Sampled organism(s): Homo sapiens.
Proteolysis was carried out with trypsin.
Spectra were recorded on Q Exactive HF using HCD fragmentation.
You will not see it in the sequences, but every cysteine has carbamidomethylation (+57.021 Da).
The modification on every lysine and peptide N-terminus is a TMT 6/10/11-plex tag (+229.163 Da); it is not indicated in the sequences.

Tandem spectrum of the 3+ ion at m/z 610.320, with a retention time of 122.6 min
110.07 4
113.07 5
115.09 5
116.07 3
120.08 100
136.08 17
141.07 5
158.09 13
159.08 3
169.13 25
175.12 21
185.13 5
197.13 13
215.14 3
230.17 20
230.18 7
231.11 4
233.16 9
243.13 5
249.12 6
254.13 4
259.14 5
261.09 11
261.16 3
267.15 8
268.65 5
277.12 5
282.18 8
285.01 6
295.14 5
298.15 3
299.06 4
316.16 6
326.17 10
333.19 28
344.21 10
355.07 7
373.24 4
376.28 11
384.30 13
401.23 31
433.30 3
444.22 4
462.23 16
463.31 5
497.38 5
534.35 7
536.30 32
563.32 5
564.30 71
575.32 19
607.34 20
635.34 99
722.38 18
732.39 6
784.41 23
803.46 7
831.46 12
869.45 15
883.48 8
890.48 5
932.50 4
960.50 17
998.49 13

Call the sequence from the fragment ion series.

The 3+ precursor ion, m/z 610.320, has neutral mass 1827.938 Da.

y ladder, starting at 19.018 for water plus a proton, read from the C-terminus:
y1 175.12: +156.10 = R
y3 333.19: +158.07 = tentatively A + S, or G + T, order unknown
y4 462.23: +129.04 = E
y5 575.32: +113.09 = L/I
y6 722.38: +147.06 = F
y7 869.45: +147.07 = F
y8 998.49: +129.04 = E
What is left from the last y ion to MH+: 830.46 = unidentified residues

In the b series, reading runs from the N-terminus and begins at a proton (1.007):
b1 344.21: +343.20 = N with the terminal +229.16
b2 401.23: +57.02 = G
b3 564.30: +163.07 = Y
b4 635.34: +71.04 = A
b5 732.39: +97.05 = P
b6 831.46: +99.07 = V
b7 960.50: +129.04 = E

These steps get as far as NGYAPVEFFLE(158.07 Da)R, leaving the gaps open. Read L as L or I.

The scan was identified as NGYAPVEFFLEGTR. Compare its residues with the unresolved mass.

158.07: GT, 158.069 by calculation
The peptide's calculated mass is 1827.936 Da.

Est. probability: 99%
Fragment ions:
  175.12 y(1) +R
  333.19 y(3) +GT
  462.23 y(4) +E
  575.32 y(5) +L
  722.38 y(6) +F
  869.45 y(7) +F
  998.49 y(8) +E
  344.21 b(1) +N
  401.23 b(2) +G
  564.30 b(3) +Y
  635.34 b(4) +A
  732.39 b(5) +P
  831.46 b(6) +V
  960.50 b(7) +E
  158.09 y(1)-NH3
  259.14 y(2)-NH3
  316.16 y(3)-NH3
  444.22 y(4)-H2O
  373.24 a(2)
  536.30 a(3)
  607.34 a(4)
  803.46 a(6)
  932.50 a(7)
  141.07 internal GT-H2O
  159.08 internal GT
  169.13 internal PV-CO
  197.13 internal PV
  215.14 internal LE-CO
  233.16 internal FL-CO
  243.13 internal LE
  249.12 internal EF-CO
  261.16 internal FL
  267.15 internal FF-CO
  277.12 internal EF
  295.14 internal FF
  326.17 internal PVE
  120.08 imm. F
  136.08 imm. Y
  230.17 cleaved tag